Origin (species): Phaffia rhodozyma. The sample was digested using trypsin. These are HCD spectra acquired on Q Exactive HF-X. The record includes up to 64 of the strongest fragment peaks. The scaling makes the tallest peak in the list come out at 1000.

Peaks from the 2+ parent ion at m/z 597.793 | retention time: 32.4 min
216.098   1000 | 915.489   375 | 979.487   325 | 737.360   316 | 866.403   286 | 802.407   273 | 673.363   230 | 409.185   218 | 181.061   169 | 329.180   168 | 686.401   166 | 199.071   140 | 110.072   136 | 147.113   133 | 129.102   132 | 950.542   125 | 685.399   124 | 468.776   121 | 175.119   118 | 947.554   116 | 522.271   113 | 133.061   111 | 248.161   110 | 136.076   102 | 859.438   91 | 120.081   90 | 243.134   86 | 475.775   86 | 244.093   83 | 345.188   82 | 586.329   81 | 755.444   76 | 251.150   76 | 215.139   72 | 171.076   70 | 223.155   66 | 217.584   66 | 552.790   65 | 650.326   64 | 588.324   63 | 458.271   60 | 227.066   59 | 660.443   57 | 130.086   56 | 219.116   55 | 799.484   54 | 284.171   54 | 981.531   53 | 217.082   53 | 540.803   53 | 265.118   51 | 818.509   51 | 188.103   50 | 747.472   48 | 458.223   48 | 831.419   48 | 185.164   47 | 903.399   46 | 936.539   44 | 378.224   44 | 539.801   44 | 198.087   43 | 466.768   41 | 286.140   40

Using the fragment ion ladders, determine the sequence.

Precursor m/z 597.793, charge 2+, neutral mass 1193.571 Da.

The y-ion series, read from the C-terminus, with a start of 19.018 (water plus a proton):
y1 175.119: +156.101 = R
y3 409.185: +234.066 = maybe M(+15.99) + S; order not shown
y4 522.271: +113.086 = L/I
y5 650.326: +128.055 = Q
y6 737.360: +87.034 = S
y7 866.403: +129.043 = E
y8 979.487: +113.084 = L/I
Delta mass, final y ion to intact peptide (MH+): 215.09 = maybe N + T, or Q + S; order not shown

The b ions, taken from the N-terminus, build up from a proton (1.007):
b2 216.098: +215.091 = maybe N + T, or Q + S; order not shown
b3 329.180: +113.082 = L/I
b4 458.223: +129.043 = E

Partial sequence: (215.091 Da)LESQL(234.066 Da)R. L is written for L/I.

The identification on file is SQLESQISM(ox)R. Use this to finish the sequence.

215.091 = SQ (calculated 215.091)
234.066 = SM(ox) (calculated 234.067)
Its calculated mass is 1193.571 Da, and the precursor gives 1193.571.

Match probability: 99%
Peaks accounted for: 216.098 b2, 915.489 y8-CH4SO, 979.487 y8, 737.360 y6, 866.403 y7, 802.407 y7-CH4SO, 673.363 y6-CH4SO, 409.185 y3, 329.180 b3, 199.071 b2-NH3, 175.119 y1, 522.271 y4, 345.188 y3-CH4SO, 586.329 y5-CH4SO, 650.326 y5, 458.271 y4-CH4SO, 188.103 a2, 458.223 b4, 198.087 b2-H2O